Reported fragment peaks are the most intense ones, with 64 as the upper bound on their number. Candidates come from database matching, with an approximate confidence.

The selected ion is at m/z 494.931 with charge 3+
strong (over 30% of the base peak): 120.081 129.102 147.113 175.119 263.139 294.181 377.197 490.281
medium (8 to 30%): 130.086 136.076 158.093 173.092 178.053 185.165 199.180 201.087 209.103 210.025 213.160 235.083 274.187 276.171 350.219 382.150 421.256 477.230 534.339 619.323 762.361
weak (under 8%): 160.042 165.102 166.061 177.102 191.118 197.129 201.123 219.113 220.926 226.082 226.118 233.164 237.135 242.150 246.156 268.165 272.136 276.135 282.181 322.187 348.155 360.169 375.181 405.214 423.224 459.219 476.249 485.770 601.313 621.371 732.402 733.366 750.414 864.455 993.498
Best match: VIHALSENELCVR, probability 0.99
Elemental formula: C63H107N19O20S
Calculated mass: 1481.7660 Da
Backbone bonds with an ion: 11 of 12
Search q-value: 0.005
From protein: DnaJ homolog subfamily C member 13 (DNAJC13, O75165)
Position in protein: 2072-2084
Protein's organism: Homo sapiens
Neutral mass: 1481.771 Da
Peaks accounted for: y1-NH3 at 158.093; y1 at 175.119; a2 at 185.165; b2 at 213.160; y2 at 274.187; int. IHA at 322.187; b3 at 350.219; y3-NH3 at 360.169; y3 at 377.197; b4 at 421.256; y4 at 490.281; b5 at 534.339; y5-H2O at 601.313; y5 at 619.323; b6 at 621.371; b7-H2O at 732.402; y6 at 733.366; b7 at 750.414; b8 at 864.455; b9 at 993.498

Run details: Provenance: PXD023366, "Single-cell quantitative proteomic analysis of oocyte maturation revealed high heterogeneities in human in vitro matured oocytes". Sampled organism(s): Homo sapiens. Sample details: material: oocyte (single cell); time: germinal vesicle stage; treatment: none (immature). The enzyme used for digestion was trypsin. Measured on Q Exactive HF (HCD).